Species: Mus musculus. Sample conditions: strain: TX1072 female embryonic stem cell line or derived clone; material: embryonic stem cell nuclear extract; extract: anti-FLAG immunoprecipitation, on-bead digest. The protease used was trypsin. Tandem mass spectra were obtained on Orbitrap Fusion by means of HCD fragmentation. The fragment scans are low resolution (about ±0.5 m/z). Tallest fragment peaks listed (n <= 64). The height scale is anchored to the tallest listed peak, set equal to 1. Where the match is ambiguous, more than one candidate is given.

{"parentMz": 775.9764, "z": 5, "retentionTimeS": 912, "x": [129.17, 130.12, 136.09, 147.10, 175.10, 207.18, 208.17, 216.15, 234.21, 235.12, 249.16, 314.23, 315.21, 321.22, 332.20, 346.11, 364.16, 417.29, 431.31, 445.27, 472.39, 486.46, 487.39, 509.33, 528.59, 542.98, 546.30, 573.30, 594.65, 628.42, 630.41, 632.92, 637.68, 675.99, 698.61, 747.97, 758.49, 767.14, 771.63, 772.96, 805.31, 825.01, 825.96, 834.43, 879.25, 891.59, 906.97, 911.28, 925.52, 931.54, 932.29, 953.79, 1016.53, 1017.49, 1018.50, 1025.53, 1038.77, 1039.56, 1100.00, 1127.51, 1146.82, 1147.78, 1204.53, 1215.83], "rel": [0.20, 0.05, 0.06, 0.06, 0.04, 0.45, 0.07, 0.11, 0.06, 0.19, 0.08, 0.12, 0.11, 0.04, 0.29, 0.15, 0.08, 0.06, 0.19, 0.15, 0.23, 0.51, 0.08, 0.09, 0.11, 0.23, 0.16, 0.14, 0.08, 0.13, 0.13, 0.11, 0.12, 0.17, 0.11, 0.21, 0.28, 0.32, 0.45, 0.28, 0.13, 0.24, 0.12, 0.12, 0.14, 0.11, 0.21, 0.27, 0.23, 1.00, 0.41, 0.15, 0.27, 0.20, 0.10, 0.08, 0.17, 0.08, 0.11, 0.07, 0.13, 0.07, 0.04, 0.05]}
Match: SFESKPSAHLPAGHHSEPAKPVHSQSQPNFSSYSSK at M+1
Posterior probability: 40%
Runners-up: SFESKPSAHLPAGHHSEPAKPVHSQSQPN(deam)FSSYSSK, probability 35%; SFESKPSAHLPAGHHSEPAKPVHSQSQ(deam)PNFSSYSSK, probability 5%; something unlisted, probability 20%
Source protein: Tight junction protein 1 (Tjp1, P39447)
Species: Mus musculus
Fragment assignments (best match): 129.17 [y1-H2O], 136.09 [Y immonium], 147.10 [y1], 207.18 [a2], 216.15 [y2-H2O], 234.21 [y2], 235.12 [b2], 321.22 [y3], 346.11 [b3-H2O], 364.16 [b3], 486.46 [b9++], 542.98 [b10++], 805.31 [y7], 834.43 [b8], 911.28 [b26+++], 931.54 [y26+++], 1016.53 [y9], 1017.49 [y9 isotope], 1038.77 [y19++], 1127.51 [y10-NH3], 1146.82 [b22++ or y21++]